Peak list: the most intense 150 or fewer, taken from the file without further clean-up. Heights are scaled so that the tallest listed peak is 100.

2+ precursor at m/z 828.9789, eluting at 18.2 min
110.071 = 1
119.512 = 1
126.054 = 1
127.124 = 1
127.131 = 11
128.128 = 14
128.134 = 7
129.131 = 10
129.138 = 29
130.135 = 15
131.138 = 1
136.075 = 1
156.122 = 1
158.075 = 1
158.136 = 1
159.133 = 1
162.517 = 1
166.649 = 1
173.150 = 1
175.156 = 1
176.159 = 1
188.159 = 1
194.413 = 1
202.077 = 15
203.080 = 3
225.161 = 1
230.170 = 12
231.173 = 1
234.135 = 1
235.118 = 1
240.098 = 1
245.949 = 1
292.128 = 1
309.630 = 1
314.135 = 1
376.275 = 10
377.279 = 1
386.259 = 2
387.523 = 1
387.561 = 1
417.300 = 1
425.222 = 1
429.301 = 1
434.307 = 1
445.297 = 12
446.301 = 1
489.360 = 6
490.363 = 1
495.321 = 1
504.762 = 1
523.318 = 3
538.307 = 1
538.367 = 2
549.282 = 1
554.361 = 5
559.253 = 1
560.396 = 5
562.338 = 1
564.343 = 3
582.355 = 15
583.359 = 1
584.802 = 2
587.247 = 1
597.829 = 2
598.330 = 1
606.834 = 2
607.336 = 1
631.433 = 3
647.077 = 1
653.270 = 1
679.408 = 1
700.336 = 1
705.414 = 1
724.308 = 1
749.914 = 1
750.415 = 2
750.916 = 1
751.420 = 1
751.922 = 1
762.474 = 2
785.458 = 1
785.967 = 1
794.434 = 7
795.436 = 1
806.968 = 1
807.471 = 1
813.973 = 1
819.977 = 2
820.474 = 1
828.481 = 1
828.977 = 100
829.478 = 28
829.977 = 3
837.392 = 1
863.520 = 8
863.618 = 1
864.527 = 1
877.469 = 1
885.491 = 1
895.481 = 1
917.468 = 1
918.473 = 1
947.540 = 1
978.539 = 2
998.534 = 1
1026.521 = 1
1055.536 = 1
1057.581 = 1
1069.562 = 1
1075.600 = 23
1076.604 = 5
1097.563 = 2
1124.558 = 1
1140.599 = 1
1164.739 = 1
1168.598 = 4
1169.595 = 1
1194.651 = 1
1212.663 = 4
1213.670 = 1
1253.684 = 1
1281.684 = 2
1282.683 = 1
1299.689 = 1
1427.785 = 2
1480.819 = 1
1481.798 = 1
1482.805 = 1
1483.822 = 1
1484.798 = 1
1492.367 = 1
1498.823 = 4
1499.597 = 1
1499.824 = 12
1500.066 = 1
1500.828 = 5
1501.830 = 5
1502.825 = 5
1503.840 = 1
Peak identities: 110.071 = immonium H, 127.124 = tag reporter, 127.131 = tag reporter, 128.128 = tag reporter, 128.134 = tag reporter, 129.131 = tag reporter, 129.138 = tag reporter, 130.135 = tag reporter, 131.138 = tag reporter, 230.170 = whole tag, 231.173 = whole tag isotope, 235.118 = internal HP, 314.135 = internal PDT, 376.275 = y1, 377.279 = y1 isotope, 417.300 = a2, 445.297 = b2, 446.301 = b2 isotope, 489.360 = y2, 490.363 = y2 isotope, 495.321 = internal K[TMT6plex]H, 504.762 = b7-H2O^2+, 538.307 = y8^2+, 549.282 = b8^2+, 554.361 = a3, 560.396 = y3, 564.343 = b3-H2O, 582.355 = b3, 583.359 = b3 isotope, 584.802 = b9^2+, 587.247 = internal PDTMAA, 597.829 = y9-H2O^2+, 598.330 = y9-H2O^2+ isotope, 606.834 = y9^2+, 607.336 = y9^2+ isotope, 631.433 = y4, 679.408 = b4, 762.474 = y5, 785.458 = y10^2+, 794.434 = b5, 795.436 = b5 isotope, 819.977 = precursor-H2O^2+, 820.474 = precursor-H2O^2+ isotope, 828.977 = precursor^2+, 829.478 = precursor^2+ isotope, 829.977 = precursor^2+ 2nd isotope, 863.520 = y6, 864.527 = y6 isotope, 877.469 = b6-H2O, 895.481 = b6, 998.534 = a7, 1026.521 = b7, 1057.581 = y8-H2O, 1069.562 = a8, 1075.600 = y8, 1076.604 = y8 isotope, 1097.563 = b8, 1140.599 = a9, 1168.598 = b9, 1169.595 = b9 isotope, 1194.651 = y9-H2O, 1212.663 = y9, 1213.670 = y9 isotope, 1253.684 = a10, 1281.684 = b10, 1282.683 = b10 isotope
Match: SK[TMT6plex]HPDTMAAIK[TMT6plex] (confident)
Modifications: a TMT 6/10/11-plex tag on K2 and a TMT 6/10/11-plex tag on K11; Calculated monoisotopic mass: 1655.9435 Da; Bonds covered: 10 of 10; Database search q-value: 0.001; Precursor neutral mass: 1655.943 Da

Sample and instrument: Biological source: Chryseobacterium sp. P567. Sample details: strain: WX1; material: cells; time: 24 h; medium: doxycycline degradation medium. The protease used was trypsin. Fragmentation by HCD; spectra measured on Orbitrap Exploris 480.